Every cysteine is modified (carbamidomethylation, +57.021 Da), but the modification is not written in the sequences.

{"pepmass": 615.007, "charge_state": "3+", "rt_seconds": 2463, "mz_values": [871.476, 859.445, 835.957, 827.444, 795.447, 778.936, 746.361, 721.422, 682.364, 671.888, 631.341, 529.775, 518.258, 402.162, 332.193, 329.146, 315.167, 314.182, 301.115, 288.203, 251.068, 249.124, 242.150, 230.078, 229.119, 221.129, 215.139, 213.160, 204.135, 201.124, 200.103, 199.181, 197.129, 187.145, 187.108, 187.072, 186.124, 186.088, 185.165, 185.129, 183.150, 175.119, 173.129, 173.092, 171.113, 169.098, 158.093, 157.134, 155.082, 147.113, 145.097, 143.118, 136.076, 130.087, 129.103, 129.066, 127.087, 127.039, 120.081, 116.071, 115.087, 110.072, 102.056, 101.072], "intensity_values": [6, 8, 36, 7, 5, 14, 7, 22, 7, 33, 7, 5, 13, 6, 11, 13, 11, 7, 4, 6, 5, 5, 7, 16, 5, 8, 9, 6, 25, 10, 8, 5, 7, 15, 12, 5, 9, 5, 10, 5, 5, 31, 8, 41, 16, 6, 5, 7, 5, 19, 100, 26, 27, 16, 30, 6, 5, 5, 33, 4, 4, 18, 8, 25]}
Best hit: TANDVLTIREVLGEQGK, high
Monoisotopic mass: 1841.9847 Da
Share of listed intensity explained: 73%
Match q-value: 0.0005
Order not shown by the fragments: L6-R9, E10-V11, G13-E14
Fragment assignments:
* 147.113 = y1
* 204.135 = y2
* 332.193 = y3
* 518.258 = y5
* 631.341 = y6
* 859.445 = y8
* 671.888 = y12++
* 721.422 = y13++
* 778.936 = y14++
* 835.957 = y15++
* 871.476 = y16++
* 173.092 = b2
* 402.162 = b4
* 129.103 = y1-H2O
* 130.087 = y1-NH3
* 186.124 = y2-H2O
* 187.108 = y2-NH3
* 314.182 = y3-H2O
* 315.167 = y3-NH3
* 827.444 = y15-NH3++
* 155.082 = b2-H2O
* 145.097 = a2
* 143.118 = internal LG-CO
* 158.093 = internal AN-CO
* 171.113 = internal LG
* 185.165 = internal VL-CO
* 186.088 = internal AN
* 187.072 = internal GE
* 187.145 = internal LT-CO
* 197.129 = internal LT-H2O
* 201.124 = internal EV-CO
* 213.160 = internal VL
* 215.139 = internal LT
* 229.119 = internal EV
* 230.078 = internal ND
* 301.115 = internal AND
* 329.146 = internal NDV
* 101.072 = immonium Q
* 102.056 = immonium E

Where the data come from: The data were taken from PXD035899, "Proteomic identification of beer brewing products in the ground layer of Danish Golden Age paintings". The sample: material: painting ground layer (canvas). Digest: trypsin. Instrument and fragmentation method: Q Exactive HF, HCD.